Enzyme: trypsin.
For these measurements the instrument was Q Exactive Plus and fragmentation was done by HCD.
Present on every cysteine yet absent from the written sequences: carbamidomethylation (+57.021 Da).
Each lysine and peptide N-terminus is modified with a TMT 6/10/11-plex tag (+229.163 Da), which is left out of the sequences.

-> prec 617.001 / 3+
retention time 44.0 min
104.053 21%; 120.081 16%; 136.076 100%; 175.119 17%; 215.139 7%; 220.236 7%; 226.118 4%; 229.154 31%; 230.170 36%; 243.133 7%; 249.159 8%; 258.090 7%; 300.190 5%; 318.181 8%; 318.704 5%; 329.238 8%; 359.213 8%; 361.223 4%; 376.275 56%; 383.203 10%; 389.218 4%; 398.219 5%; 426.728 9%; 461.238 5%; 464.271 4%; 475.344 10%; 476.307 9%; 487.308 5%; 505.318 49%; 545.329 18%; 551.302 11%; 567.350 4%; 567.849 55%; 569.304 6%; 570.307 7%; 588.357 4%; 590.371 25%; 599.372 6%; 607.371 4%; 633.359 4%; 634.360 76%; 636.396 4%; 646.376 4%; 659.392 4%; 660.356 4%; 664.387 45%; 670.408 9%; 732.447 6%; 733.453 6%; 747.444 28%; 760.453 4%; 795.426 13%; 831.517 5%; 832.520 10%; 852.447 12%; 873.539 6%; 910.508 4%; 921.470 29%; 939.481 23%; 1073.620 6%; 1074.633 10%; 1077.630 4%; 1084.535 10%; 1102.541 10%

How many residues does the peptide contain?
12 residues long.

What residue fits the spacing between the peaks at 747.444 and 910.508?
The gap comes to 163.064. The residue that fits is tyrosine (Y), residue mass 163.063.

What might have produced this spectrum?
YASLMGSYIEEK
Estimated confidence: almost certain, 99%

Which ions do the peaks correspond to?
104.053: imm. M | 136.076: imm. Y | 215.139: internal IE-CO | 230.170: cleaved tag | 243.133: internal IE | 376.275: y1 | 464.271: b2 | 487.308: y2-H2O | 505.318: y2 | 551.302: b3 | 634.360: y3 | 646.376: b4-H2O | 664.387: b4 | 747.444: y4 | 795.426: b5 | 852.447: b6 | 910.508: y5 | 921.470: b7-H2O | 939.481: b7 | 1084.535: b8-H2O | 1102.541: b8

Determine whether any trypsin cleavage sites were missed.
No missed sites.

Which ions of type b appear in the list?
b2, b3, b4, b5, b6, b7 and b8.

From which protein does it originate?
Large ribosomal subunit protein uL10 (rplJ, A0ABX6NLF8), residues 108 to 119.

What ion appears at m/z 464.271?
mz=464.271; ion=b2; description=the first 2 residues (YA), charge 1+